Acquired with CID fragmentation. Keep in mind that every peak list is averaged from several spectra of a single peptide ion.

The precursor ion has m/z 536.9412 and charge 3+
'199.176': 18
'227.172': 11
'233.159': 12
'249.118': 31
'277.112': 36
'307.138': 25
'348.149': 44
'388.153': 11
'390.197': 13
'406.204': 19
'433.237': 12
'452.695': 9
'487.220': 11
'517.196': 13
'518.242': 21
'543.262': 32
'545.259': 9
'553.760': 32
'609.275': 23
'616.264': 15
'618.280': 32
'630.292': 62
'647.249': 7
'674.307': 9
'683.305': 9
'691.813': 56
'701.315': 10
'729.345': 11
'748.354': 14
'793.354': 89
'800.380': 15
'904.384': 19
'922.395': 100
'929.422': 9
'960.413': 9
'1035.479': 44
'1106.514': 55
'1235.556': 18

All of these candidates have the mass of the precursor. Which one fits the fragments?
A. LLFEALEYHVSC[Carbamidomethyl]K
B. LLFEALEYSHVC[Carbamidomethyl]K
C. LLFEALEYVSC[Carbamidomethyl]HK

Which one? B, LLFEALEYSHVC[Carbamidomethyl]K. Matching the b and y ions to the spectrum gives 13 for A, 15 for B and 12 for C.

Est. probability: 0.99
Interpreted peaks:
- y2, 307.138
- y3, 406.204
- y4, 543.262
- y5, 630.292
- y6, 793.354
- y7, 922.395
- y8, 1035.479
- y8++, 518.242
- y9, 1106.514
- y9++, 553.760
- y10, 1235.556
- y10++, 618.280
- y11++, 691.813
- y12++, 748.354
- b2, 227.172
- y7-H2O, 904.384
- y7-H2O++, 452.695
- y10-H2O++, 609.275
- y11-NH3++, 683.305
- a2, 199.176
- internal FE-CO, 249.118
- internal FE, 277.112
- internal FEA, 348.149
- internal YSH, 388.153
- internal LFE, 390.197
- internal YSHV, 487.220
- internal EYSH, 517.196